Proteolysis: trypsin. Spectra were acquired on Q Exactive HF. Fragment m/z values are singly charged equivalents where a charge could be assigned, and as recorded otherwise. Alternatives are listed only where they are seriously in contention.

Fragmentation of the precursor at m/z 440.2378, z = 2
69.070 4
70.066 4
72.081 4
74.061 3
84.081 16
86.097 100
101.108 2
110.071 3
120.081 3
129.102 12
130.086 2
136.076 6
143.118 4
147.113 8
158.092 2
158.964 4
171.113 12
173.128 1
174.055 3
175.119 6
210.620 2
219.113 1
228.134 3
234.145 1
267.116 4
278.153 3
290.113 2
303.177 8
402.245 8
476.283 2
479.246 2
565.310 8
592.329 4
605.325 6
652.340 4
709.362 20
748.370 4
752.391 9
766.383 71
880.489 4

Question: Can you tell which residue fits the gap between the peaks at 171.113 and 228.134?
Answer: Observed 57.021, residue mass 57.021, matched to glycine (G).

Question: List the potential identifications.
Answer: IGGSYVGAR, 99%

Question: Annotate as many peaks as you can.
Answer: {"72.081": "imm. V", "86.097": "imm. L/I", "136.076": "imm. Y", "143.118": "a2", "158.092": "y1-NH3", "171.113": "b2", "175.119": "y1", "228.134": "b3", "303.177": "y3", "402.245": "y4", "565.310": "y5", "652.340": "y6", "709.362": "y7", "748.370": "y8-H2O", "766.383": "y8"}

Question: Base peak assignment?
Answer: That peak, m/z 86.097, is imm. L/I: the immonium ion of leucine or isoleucine.

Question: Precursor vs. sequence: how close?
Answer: With a calculated m/z of 440.2378, the error comes to 0.0 ppm.

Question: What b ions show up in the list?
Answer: b2 and b3.

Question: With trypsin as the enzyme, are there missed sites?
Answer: There are none.